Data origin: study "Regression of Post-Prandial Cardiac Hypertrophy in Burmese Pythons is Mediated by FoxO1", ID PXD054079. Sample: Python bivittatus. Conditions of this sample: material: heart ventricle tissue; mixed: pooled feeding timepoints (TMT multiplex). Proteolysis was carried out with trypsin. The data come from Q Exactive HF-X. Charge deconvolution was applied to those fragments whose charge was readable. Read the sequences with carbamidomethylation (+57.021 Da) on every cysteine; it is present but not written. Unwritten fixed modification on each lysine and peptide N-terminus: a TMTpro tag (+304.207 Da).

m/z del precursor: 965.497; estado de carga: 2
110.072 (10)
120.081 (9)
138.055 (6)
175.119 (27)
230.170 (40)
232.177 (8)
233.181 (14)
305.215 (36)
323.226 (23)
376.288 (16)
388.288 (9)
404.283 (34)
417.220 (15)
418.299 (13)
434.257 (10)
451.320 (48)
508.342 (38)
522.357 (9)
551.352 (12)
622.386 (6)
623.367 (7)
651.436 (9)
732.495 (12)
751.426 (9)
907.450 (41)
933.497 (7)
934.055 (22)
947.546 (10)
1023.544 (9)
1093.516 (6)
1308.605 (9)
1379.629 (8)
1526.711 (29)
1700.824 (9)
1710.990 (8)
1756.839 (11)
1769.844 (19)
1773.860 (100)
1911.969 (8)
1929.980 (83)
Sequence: VFANTADSACLLGMR
Reliability: probable
Modified residues: only the fixed ones; Formula: C76[13C]7H137N21[15N]2O25S2; Calculated monoisotopic mass: 1928.9773 Da; Bond coverage: 6 of 14; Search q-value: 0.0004; Source protein: ATP-dependent 6-phosphofructokinase (PFKP, A0A9F2PLJ8); Residues: 702-716
Interpreted peaks: 120.081 (immonium F), 175.119 (y1), 305.215 (intact tag), 376.288 (a1), 404.283 (b1), 551.352 (b2), 622.386 (b3), 907.450 (y8), 1023.544 (b7), 1093.516 (y10), 1308.605 (y12), 1526.711 (y14), 1929.980 (precursor)